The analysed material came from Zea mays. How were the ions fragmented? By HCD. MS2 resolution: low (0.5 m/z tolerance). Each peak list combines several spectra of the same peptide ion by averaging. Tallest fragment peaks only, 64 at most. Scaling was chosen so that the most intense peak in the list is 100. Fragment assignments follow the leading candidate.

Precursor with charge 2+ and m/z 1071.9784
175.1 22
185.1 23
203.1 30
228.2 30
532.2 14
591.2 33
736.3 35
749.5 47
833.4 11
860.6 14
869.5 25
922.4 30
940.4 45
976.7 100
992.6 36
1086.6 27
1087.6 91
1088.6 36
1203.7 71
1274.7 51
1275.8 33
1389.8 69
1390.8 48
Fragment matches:
| m/z | ion |
|---|---|
| 976.7 | y9 |
| 1203.7 | y11 |
| 1274.7 | y12 |
| 1389.8 | y13 |
| 591.2 | b6 |
| 869.5 | b8 |
| 940.4 | b9 |
| 1086.6 | y10-H2O |
| 1087.6 | y10-NH3 |
| 736.3 | b7-H2O |
| 922.4 | b9-H2O |
| 1088.6 | y10-NH3+i |
| 1275.8 | y12+i |
| 1390.8 | y13+i |
Top candidate: DADSDSYDAVQVELGC[Carbamidomethyl]TIGK
Match probability: 90%
Also possible: -
Mods: carbamidomethylation on C16 | Theoretical neutral mass: 2141.9423 Da | Intensity explained: 76% | Backbone bonds with an ion: 5 of 19